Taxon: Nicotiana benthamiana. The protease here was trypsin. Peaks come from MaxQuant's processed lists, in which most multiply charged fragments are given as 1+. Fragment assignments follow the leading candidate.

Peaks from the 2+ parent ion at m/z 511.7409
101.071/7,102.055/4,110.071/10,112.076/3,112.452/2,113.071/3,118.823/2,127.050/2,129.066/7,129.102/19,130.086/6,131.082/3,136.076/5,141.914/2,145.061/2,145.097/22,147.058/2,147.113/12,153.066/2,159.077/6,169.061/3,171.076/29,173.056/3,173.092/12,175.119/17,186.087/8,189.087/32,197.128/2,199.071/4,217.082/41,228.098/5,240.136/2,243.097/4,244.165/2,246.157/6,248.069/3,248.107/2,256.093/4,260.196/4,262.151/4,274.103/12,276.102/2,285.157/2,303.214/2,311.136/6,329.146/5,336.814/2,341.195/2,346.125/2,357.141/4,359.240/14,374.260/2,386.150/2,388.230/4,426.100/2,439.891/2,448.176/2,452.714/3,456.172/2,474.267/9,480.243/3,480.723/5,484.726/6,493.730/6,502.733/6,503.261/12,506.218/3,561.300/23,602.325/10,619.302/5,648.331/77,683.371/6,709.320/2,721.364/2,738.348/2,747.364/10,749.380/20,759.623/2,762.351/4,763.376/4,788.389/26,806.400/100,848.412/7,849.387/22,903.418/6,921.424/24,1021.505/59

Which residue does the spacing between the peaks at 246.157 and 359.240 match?
The observed gap, 113.083, agrees with the residue mass of leucine or isoleucine (L/I), 113.084.

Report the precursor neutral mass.
The neutral mass is 1021.467 Da, from (m/z − 1.00728) × 2.

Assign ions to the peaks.
131.082 internal GT-CO; 145.061 internal DG-CO; 159.077 internal GT; 173.056 internal DG; 175.119 y1; 189.087 a2; 199.071 b2-H2O; 217.082 b2; 246.157 y2; 256.093 b3-H2O; 274.103 b3; 357.141 b4-H2O; 359.240 y3; 474.267 y4; 502.733 prec-H2O^2; 561.300 y5; 648.331 y6; 749.380 y7; 788.389 y8-H2O; 806.400 y8; 903.418 y9-H2O; 921.424 y9

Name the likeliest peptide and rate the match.
* TDGTSSDLAR: confident, 99%